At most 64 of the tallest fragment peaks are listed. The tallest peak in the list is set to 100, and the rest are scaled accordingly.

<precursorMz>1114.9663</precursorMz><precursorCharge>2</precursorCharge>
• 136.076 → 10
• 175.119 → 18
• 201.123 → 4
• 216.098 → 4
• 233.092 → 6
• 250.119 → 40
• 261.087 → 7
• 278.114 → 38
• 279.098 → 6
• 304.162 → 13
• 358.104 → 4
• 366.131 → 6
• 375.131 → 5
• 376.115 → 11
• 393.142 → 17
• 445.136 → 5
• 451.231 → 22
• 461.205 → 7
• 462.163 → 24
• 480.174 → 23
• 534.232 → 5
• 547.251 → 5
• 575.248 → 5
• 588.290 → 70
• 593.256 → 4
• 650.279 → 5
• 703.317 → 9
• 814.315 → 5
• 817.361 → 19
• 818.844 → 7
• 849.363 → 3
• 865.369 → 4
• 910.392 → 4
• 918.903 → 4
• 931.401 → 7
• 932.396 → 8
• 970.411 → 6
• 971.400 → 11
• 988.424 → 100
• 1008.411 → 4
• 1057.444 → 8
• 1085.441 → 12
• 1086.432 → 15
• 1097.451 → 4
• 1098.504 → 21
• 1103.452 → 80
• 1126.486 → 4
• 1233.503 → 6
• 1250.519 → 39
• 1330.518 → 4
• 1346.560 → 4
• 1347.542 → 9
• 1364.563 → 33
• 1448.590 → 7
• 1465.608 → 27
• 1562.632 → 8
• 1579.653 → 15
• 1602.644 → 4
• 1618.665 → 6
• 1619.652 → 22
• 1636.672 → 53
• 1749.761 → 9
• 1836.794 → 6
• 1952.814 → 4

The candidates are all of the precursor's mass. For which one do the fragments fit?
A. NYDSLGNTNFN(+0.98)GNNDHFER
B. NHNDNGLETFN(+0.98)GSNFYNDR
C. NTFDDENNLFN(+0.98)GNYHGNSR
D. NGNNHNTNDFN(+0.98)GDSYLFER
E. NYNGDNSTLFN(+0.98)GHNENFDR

A

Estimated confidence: 0.99
Identified fragments: 136.076: immonium Y, 175.119: y1, 201.123: internal SL, 216.098: internal NT, 250.119: a2, 261.087: b2-NH3, 278.114: b2, 279.098: internal YD, 304.162: y2, 366.131: internal YDS, 375.131: b3-H2O, 376.115: b3-NH3, 393.142: b3, 451.231: y3, 462.163: b4-H2O, 480.174: b4, 575.248: b5-H2O, 588.290: y4, 593.256: b5, 650.279: b6, 703.317: y5, 817.361: y6, 818.844: y14++, 865.369: b8, 910.392: y16-NH3++, 918.903: y16++, 931.401: y7, 932.396: y7 isotope, 970.411: y8-H2O, 971.400: y8-NH3, 988.424: y8, 1085.441: y9-H2O, 1086.432: y9-NH3, 1103.452: y9, 1126.486: b10, 1233.503: y10-NH3, 1250.519: y10, 1346.560: y11-H2O, 1347.542: y11-NH3, 1364.563: y11, 1448.590: y12-NH3, 1465.608: y12, 1562.632: y13-NH3, 1579.653: y13, 1618.665: y14-H2O, 1619.652: y14-NH3, 1636.672: y14, 1749.761: y15, 1836.794: y16